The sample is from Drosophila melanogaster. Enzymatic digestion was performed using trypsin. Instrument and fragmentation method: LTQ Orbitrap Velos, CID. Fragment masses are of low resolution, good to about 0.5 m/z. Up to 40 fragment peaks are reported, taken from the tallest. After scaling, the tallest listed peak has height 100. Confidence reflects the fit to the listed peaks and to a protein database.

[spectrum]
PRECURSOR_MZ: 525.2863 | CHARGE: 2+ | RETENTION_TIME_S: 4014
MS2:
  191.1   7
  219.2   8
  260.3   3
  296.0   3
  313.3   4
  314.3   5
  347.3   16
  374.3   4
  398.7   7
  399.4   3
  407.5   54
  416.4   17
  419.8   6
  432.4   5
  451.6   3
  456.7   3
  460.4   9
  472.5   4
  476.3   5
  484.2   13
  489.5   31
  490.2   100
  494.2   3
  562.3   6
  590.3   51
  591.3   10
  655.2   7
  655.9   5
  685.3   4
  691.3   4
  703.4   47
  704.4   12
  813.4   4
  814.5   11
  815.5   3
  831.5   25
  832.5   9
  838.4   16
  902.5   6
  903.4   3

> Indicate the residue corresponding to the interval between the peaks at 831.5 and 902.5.
Gap of 71.0 observed, consistent with residue mass 71.0 for alanine (A).

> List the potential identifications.
FAQLTDNLK (99%)

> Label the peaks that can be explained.
191.1 [a2+], 219.2 [b2+], 260.3 [y2+], 347.3 [b3+], 374.3 [y3+], 407.5 [y7-H2O++], 416.4 [y7++], 460.4 [b4+], 489.5 [y4+], 590.3 [y5+], 591.3 [y5+ M+1], 703.4 [y6+], 704.4 [y6+ M+1], 813.4 [y7-H2O+], 814.5 [y7-NH3+], 815.5 [y7-NH3+ M+1], 831.5 [y7+], 832.5 [y7+ M+1], 902.5 [y8+]

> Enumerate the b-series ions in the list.
b2, b3 and b4.

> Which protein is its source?
RH23112p (JhI-26, Q8IGH1), residues 202 to 210.

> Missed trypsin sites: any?
There are none.

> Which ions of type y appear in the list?
y2, y3, y4, y5, y6, y7 and y8.